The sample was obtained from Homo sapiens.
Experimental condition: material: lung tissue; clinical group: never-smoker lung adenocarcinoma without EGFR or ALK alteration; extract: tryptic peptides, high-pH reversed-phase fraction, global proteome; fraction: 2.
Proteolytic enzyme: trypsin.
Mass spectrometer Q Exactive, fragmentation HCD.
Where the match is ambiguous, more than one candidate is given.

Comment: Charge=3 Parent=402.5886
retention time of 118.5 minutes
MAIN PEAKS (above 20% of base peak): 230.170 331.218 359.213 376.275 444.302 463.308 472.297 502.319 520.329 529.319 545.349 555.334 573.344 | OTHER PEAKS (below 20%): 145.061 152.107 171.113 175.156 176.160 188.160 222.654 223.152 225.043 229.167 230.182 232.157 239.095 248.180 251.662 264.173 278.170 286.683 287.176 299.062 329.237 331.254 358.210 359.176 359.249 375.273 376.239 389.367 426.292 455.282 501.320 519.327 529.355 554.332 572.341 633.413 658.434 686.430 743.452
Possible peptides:
1. [TMT6plex]-ELTIGSK[TMT6plex]	60%
2. [TMT6plex]-ELTLGSK[TMT6plex]	35%
I/L variants: identical fragment masses.
Neutral mass: 1204.744 Da
Assigned peaks under the best match:
internal GS: 145.06
internal IG: 171.11
y2-H2O²⁺: 223.15
whole tag: 230.17
y2²⁺: 232.16
y3-H2O²⁺: 251.66
a1: 331.22
b1: 359.21
y1-NH3: 359.25
y1: 376.28
a2: 444.30
y2: 463.31
b2: 472.30
y3-H2O: 502.32
y3: 520.33
a3: 545.35
b3-H2O: 555.33
b3: 573.34
y4: 633.41
a4: 658.43
b4: 686.43
b5: 743.45